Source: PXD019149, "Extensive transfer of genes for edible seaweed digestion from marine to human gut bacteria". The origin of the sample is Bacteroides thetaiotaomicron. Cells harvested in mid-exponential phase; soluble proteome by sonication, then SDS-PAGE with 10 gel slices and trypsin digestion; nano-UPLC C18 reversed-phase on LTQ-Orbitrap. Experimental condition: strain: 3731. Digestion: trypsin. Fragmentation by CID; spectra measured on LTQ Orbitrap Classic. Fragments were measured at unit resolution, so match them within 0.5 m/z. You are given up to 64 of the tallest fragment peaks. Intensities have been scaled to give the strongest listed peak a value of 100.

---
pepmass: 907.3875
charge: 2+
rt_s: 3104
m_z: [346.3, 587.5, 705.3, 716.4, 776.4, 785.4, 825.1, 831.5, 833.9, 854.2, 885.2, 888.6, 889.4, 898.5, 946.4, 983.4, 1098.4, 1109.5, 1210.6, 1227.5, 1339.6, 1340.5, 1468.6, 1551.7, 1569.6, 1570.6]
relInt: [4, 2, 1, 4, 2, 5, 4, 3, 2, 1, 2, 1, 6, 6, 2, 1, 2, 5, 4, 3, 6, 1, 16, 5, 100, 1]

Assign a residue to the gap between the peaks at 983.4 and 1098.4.
Subtraction gives 115.0, which matches the residue mass of aspartate (D) (115.0).

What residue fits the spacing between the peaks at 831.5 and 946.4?
Observed difference: 114.9. Matching residue: aspartate (D). Residue mass: 115.0.

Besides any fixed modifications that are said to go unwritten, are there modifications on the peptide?
No, none.

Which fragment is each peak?
y3+ (346.3) | y6+ (705.3) | y8+ (983.4) | y9+ (1098.4) | y10+ (1227.5) | b5+ (587.5) | b6+ (716.4) | b7+ (831.5) | b8+ (946.4) | b9+ (1109.5) | b10+ (1210.6) | b11+ (1339.6) | b12+ (1468.6) | b13+ (1569.6) | b13++ (785.4) | b14++ (833.9) | b13-H2O+ (1551.7) | b13-H2O++ (776.4) | precursor-H2O++ (898.5) | b13+ 13C (1570.6)

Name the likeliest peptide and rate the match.
KVDMLEDDYTEETPE
ID confidence: high, 99%

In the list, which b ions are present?
b5, b6, b7, b8, b9, b10, b11, b12, b13 and b14.

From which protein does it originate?
DUF4738 domain-containing protein (KQP59_15915, A0A9P4E9V3), residues 169 to 183; it is shared, with other genes numbering 5.

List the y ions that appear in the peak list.
y3, y6, y8, y9 and y10.

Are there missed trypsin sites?
It contains 1, located after K1.